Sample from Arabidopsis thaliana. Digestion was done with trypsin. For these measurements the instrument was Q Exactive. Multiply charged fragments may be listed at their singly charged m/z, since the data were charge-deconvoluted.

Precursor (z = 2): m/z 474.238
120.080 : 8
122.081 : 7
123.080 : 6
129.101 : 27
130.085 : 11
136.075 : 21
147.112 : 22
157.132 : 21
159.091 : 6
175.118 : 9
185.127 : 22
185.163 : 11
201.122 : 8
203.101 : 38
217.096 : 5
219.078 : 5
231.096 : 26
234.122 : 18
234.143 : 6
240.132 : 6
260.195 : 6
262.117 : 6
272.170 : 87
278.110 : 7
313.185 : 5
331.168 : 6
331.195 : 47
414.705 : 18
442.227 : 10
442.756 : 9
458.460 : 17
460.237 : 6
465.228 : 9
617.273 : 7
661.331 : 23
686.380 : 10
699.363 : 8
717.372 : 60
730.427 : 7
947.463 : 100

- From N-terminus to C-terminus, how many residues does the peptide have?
  It contains 8 residues.

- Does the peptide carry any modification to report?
  Negative.

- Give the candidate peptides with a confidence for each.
  TEEKEPSK [99%]

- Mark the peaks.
  129.10 is y1-H2O, 130.09 is y1-NH3, 147.11 is y1, 203.10 is a2, 231.10 is b2, 234.14 is y2, 313.19 is y3-H2O, 331.20 is y3, 414.71 is y7-H2O^2, 442.23 is y4-H2O, 460.24 is y4, 465.23 is precursor-H2O^2, 617.27 is b5, 699.36 is y6-H2O, 717.37 is y6, 947.46 is precursor